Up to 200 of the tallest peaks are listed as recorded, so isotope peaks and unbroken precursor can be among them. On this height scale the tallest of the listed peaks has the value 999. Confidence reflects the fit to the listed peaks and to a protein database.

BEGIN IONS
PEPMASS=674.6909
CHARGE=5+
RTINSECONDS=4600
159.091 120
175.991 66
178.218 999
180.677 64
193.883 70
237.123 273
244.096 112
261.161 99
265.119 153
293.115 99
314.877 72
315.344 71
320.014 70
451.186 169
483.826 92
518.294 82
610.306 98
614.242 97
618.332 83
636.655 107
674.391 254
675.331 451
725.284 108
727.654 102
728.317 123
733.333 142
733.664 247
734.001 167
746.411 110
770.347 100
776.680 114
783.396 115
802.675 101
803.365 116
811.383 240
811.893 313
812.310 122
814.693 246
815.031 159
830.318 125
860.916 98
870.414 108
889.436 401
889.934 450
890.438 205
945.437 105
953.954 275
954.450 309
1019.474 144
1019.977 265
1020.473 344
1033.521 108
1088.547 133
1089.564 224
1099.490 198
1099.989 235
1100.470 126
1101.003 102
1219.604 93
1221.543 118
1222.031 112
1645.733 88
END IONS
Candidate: TYADYESVNEC(+57.02)MEGVC(+57.02)K(+114.04)MYEEHLK(+114.04)R
Chance of being right: 0.90
Modifications: carbamidomethylation on C11, carbamidomethylation on C16, a diglycine remnant of ubiquitin on K17 and a diglycine remnant of ubiquitin on K24 | Monoisotopic mass: 3368.4206 Da | Backbone bonds with an ion: 12 of 24 | Organism: Homo sapiens | Neutral mass: 3368.418 Da | Order not shown by the fragments: T1-Y2, A3-D4, E6-S7, V8-E10, C16-K17, Y19-R25
Fragment assignments: 889.934: y12++ iso1, 889.436: y12++, 1020.473: y14++ iso2, 954.450: y13++ iso1, 953.954: y13++, 237.123: a2, 1019.977: y14++ iso1, 733.664: y15+++ iso1, 811.383: y10++, 1099.989: y15++ iso1, 890.438: y12++ iso2, 1099.490: y15++, 451.186: b4, 734.001: y15+++ iso2, 265.119: b2, 1019.474: y14++, 733.333: y15+++, 1088.547: y7, 830.318: b7, 812.310: b7-H2O, 725.284: b6-H2O, 945.437: y13-NH3++, 860.916: y11++, 610.306: y8++, 614.242: b5, 1219.604: y8

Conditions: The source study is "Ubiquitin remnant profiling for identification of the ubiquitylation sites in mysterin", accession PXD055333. Organism(s): Homo sapiens. Experimental condition: strain: HEK293T; material: cells; extract: K-ε-GG ubiquitin remnant peptide enrichment. The enzyme used for digestion was trypsin. Tandem mass spectra were obtained on Orbitrap Fusion Lumos by means of HCD fragmentation.